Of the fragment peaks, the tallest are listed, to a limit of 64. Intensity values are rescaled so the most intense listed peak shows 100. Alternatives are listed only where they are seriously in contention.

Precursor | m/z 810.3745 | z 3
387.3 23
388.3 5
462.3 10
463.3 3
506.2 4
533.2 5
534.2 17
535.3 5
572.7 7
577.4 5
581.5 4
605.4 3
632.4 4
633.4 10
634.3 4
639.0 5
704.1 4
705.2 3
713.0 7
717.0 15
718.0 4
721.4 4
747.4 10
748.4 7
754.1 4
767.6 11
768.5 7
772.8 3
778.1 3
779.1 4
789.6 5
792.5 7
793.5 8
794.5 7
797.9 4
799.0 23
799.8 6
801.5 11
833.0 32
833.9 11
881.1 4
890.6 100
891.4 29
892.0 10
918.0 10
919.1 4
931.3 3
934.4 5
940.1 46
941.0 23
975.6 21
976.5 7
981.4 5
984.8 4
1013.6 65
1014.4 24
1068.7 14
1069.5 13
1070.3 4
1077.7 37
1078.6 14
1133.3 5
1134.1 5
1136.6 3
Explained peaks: y3 (462.3) | y7 (934.4) | y10^2+ (639.0) | y12^2+ (717.0) | y13^2+ (767.6) | y14^2+ (833.0) | y15^2+ (890.6) | y16^2+ (940.1) | y17^2+ (1013.6) | b3-NH3 (387.3) | b4-H2O (533.2) | b4-NH3 (534.2) | b5-H2O (632.4) | b5-NH3 (633.4) | b6-H2O (747.4) | b16-H2O^2+ (918.0) | b17-H2O^2+ (975.6) | b18-H2O^2+ or y18-H2O^2+ (1068.7) | y18^2+ or b18^2+ (1077.7) | b3-NH3 M+1 (388.3) | y3 M+1 (463.3) | b4-NH3 M+1 (535.3) | b5-NH3 M+1 (634.3)
Top candidate: QFQFVDMTGVDQVKNDDWEK - 0.99
Formula: C107H157N27O36S; Error: +0.5 ppm; Intensity explained: 59%; Bonds covered: 9 of 19; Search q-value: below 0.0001; Stretches of unproven order: Q1-Q3, G9-V10, D11-V13, K14-D17, W18-K20

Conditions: Species in the dataset: Bathymodiolus thermophilus and Bathymodiolus azoricus. Recorded for this sample: material: gill tissue. Proteolytic enzyme: trypsin. Low-resolution MS/MS; allow 0.5 m/z on fragment masses.